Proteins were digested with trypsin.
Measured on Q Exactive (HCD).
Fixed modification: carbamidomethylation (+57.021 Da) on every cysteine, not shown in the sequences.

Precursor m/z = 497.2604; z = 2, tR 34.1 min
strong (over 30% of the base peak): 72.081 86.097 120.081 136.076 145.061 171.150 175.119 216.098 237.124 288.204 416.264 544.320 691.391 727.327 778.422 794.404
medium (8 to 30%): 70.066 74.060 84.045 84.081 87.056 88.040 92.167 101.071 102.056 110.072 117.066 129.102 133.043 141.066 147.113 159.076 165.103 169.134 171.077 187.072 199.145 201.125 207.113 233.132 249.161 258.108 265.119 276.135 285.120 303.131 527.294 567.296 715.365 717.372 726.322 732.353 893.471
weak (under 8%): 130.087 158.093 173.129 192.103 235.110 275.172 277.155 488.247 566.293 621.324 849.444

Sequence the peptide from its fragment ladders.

The precursor at m/z 497.2604 with charge 2+ has a neutral mass of 992.506 Da.

From the C-terminus, the y series, with water plus one proton (19.018) as its origin:
y1 175.119: +156.101 = R
y2 288.204: +113.085 = L/I
y? 416.264: +128.060 = possibly Q, or A + G (order not shown)
y? 544.320: +128.056 = Q
y? 691.391: +147.071 = F
y? 778.422: +87.031 = S
Difference between MH+ and the last y ion: 215.09 = possibly N + T, or Q + S (order not shown)

b series, reading in from the N-terminus, initial value a proton (1.007):
b2 145.061: +144.054 = possibly G + S (order not shown)
b3 216.098: +71.037 = A
b4 303.131: +87.033 = S

Result: {144.054}ASFQ{128.060}LR, incomplete where a mass is shown. Read L as L or I.

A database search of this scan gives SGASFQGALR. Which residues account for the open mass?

144.054 Da is SG, whose residues add up to 144.053.
128.060 Da is GA, whose residues add up to 128.059.
The peptide's calculated mass is 992.504 Da.

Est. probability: 99%
Labelled peaks: 145.061 [b2], 86.097 [imm. L/I], 416.264 [y4], 544.320 [y5], 778.422 [y7], 120.081 [imm. F], 216.098 [b3], 288.204 [y2], 691.391 [y6], 175.119 [y1], 101.071 [imm. Q], 117.066 [a2], 285.120 [b4-H2O], 303.131 [b4], 84.045 [imm. Q-NH3], 527.294 [y5-NH3], 158.093 [y1-NH3]